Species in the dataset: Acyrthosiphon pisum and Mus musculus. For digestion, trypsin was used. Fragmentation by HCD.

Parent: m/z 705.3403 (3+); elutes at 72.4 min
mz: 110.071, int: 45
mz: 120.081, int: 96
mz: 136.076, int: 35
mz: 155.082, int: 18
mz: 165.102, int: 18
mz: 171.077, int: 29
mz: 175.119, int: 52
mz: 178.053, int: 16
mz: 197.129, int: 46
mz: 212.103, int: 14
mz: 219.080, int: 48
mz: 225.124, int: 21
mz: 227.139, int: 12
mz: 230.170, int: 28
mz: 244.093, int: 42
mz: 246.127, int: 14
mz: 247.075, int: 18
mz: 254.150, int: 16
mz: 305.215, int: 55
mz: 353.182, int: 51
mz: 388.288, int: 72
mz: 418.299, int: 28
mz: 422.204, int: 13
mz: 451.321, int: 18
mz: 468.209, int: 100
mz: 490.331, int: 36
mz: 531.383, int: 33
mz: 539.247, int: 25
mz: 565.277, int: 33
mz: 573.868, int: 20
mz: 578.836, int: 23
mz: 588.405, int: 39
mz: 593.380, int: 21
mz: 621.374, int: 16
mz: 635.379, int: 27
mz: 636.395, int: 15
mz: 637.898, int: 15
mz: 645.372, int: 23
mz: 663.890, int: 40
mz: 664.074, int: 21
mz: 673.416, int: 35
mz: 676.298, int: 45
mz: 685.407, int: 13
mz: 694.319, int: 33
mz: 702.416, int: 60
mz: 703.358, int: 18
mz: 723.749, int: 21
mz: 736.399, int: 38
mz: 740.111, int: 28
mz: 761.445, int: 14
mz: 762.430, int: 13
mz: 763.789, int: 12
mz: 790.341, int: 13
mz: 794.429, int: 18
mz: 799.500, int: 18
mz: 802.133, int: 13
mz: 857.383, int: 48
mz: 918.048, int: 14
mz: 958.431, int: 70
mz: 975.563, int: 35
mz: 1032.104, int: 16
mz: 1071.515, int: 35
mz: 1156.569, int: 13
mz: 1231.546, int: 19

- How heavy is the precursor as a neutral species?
  Subtract 1.00728 from the m/z and multiply the result by 3: 2112.999 Da.

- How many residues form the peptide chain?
  The peptide is 15 residues long.

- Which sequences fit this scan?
  1. DMGK[TMTpro]FC[Carbamidomethyl]LTYEASMTR, probability 99%

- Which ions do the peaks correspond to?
  120.081 is imm. F; 958.431 is y8; 305.215 is cleaved tag; 175.119 is y1; 219.080 is a2; 857.383 is y7; 736.399 is b4; 1071.515 is y9; 136.076 is imm. Y; 565.277 is y5; 694.319 is y6; 1231.546 is y10; 247.075 is b2; 621.374 is MGK[TMTpro] internal

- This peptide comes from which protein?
  Carnitine O-palmitoyltransferase 1, liver isoform (Cpt1a, P97742, Mus musculus), residues 581 to 595.